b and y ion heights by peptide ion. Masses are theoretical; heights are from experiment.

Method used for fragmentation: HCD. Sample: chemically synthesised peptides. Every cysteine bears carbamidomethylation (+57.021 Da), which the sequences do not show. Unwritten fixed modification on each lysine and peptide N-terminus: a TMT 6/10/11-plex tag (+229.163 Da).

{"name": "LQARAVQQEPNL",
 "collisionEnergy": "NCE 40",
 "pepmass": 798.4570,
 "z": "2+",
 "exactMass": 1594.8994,
 "peak_mz": [1253.716, 1124.674, 996.615, 868.557, 732.910, 675.888, 627.362, 562.841, 542.350, 498.811, 471.313, 343.254, 343.198, 246.145],
 "rel": [40, 19, 47, 30, 33, 26, 100, 70, 24, 51, 41, 41, 77, 59],
 "label": ["b9+", "b8+", "b7+", "b6+", "b11++", "b10++", "b9++", "b8++", "b3+", "b7++", "b2+", "b1+", "y3+", "y2+"]}

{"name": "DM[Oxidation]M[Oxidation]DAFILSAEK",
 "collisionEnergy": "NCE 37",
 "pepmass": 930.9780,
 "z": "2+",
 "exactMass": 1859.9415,
 "peak_mz": [1369.724, 1222.688, 1198.569, 1107.661, 1085.484, 1036.624, 972.400, 889.556, 825.332, 776.472, 754.295, 663.387, 576.355, 505.318, 492.233, 376.276, 345.197],
 "rel": [1, 18, 2, 56, 3, 26, 9, 37, 4, 78, 6, 88, 50, 44, 9, 100, 72],
 "label": ["y10+", "y9+", "b8+", "y8+", "b7+", "y7+", "b6+", "y6+", "b5+", "y5+", "b4+", "y4+", "y3+", "y2+", "b2+", "y1+", "b1+"]}

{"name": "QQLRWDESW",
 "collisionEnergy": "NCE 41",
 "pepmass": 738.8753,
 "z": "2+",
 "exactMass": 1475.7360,
 "peak_mz": [1119.522, 1056.579, 991.463, 878.379, 636.830, 599.371, 593.314, 528.793, 486.287, 378.240, 358.229, 292.129, 205.097],
 "rel": [11, 12, 6, 8, 5, 45, 10, 81, 100, 23, 61, 17, 36],
 "label": ["y8+", "b6+", "y7+", "y6+", "b8++", "b3+", "b7++", "b6++", "b2+", "b4++", "b1+", "y2+", "y1+"]}